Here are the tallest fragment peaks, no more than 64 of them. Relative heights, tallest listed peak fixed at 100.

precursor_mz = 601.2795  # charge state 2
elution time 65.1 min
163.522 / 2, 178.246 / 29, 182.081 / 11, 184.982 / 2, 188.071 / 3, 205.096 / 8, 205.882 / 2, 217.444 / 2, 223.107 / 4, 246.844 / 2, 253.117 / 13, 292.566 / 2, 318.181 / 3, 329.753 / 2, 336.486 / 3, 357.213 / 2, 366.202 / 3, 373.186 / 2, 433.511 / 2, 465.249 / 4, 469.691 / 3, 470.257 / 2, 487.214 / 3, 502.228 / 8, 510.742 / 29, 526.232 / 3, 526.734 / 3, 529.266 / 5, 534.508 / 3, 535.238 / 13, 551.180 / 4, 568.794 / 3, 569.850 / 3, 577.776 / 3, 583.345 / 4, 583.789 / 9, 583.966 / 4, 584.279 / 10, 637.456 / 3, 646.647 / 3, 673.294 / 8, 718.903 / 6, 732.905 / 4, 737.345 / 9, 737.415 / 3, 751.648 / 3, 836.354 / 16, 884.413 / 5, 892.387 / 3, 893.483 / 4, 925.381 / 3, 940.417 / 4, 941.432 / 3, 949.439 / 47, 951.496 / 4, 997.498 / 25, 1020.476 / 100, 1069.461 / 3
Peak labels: 182.081 -> y1, 253.117 -> y2, 366.202 -> y3, 529.266 -> y4, 487.214 -> b4, 673.294 -> b5, 836.354 -> b6, 949.439 -> b7, 1020.476 -> b8, 510.742 -> b8++, 502.228 -> b8-NH3++
Best hit: KENDWYLAY 0.99
Mods: none; Chemical formula: C57H76N12O17; Error: -0.6 ppm; Matched intensity: 52%; Bonds covered: 5 of 8; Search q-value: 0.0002; Taxon: Homo sapiens; Observed mass: 1200.544 Da; Residues the ladder does not order: K1-D4

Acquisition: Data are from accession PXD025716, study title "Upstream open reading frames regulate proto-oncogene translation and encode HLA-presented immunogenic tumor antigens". Material from Homo sapiens was analysed. Conditions of this sample: material: CD34-enriched hematopoietic progenitor cells from mobilized blood; clinical group: benign (no hematological malignancy); extract: HLA class I peptides (W6/32 immunoaffinity); method: nano-LC-MS/MS, Orbitrap Fusion Lumos, CID, positive. Take into account that no protease digestion was applied to these peptides. Fragmentation | CID.